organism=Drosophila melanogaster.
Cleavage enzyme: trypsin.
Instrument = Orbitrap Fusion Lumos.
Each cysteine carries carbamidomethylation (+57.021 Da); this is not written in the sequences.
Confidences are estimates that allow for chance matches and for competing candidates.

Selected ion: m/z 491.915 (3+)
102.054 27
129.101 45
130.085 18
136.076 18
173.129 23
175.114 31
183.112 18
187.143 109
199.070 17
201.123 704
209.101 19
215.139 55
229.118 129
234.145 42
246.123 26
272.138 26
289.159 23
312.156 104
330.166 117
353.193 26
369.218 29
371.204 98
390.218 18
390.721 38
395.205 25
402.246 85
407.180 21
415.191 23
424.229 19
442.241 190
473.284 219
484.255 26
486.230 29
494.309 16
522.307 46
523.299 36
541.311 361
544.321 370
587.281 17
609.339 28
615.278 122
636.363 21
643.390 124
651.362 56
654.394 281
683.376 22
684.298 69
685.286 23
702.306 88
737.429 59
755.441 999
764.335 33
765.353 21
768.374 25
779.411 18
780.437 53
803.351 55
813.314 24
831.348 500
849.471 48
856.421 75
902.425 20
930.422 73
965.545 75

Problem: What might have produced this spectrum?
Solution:
1. REEAESEVAALNR - firm, 99%

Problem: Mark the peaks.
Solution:
Imm-E: 102.05
y2-NH3: 272.14
y2: 289.16
y3: 402.25
b3: 415.19
y4: 473.28
b4: 486.23
y5: 544.32
a5: 587.28
b5: 615.28
y6: 643.39
b6-H2O: 684.30
b6-NH3: 685.29
b6: 702.31
a7: 803.35
b7: 831.35
a8: 902.43
b8: 930.42
Likely co-fragmented peptide: DITLVAHSK (2+), giving b2 229.12, y2 234.15, b3 330.17, y3 371.20, y4 442.24, y5 541.31, y6 654.39, y7 755.44